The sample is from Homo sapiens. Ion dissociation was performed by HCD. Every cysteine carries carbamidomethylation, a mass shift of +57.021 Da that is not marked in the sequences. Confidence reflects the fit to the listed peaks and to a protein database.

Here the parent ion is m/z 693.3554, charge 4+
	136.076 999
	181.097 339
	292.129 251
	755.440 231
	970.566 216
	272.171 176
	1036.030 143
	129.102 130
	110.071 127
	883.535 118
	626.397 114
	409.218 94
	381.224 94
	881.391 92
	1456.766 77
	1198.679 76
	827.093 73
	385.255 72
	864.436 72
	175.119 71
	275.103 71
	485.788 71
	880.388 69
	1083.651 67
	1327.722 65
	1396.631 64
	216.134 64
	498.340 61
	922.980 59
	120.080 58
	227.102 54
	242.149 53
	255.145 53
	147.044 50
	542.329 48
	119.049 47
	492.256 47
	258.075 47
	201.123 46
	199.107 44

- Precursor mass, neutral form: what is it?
  Multiplying (m/z − 1.00728) by 4 gives a neutral mass of 2769.392 Da.

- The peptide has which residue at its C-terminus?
  Arginine [R].

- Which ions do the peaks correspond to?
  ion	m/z
H immonium	110.071
Y immonium	136.076
y1	175.119
int PE-28	199.107
int LS	201.123
int SK	216.134
int PE	227.102
int QL	242.149
y2-17	255.145
y2	272.171
b2-17	275.103
b2	292.129
y3	385.255
int LSAH	409.218
y8(2+)	485.788
y4	498.340
y9(2+)	542.329
y5	626.397
y6	755.440
y22(3+)	827.093
y7	883.535
y16(2+)	922.980
y8	970.566
y18(2+)	1036.030
y9	1083.651
y10	1198.679
y11	1327.722
y12	1456.766

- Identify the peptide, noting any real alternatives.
  YQLSAHPESTTVEEDISKEQLLPR (prob. 0.99)

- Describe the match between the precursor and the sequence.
  Calculated m/z: 693.3528; error: +3.7 ppm.

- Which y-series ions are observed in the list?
  y1, y2, y3, y4, y5, y6, y7, y8, y9, y10, y11, y12, y16, y18 and y22.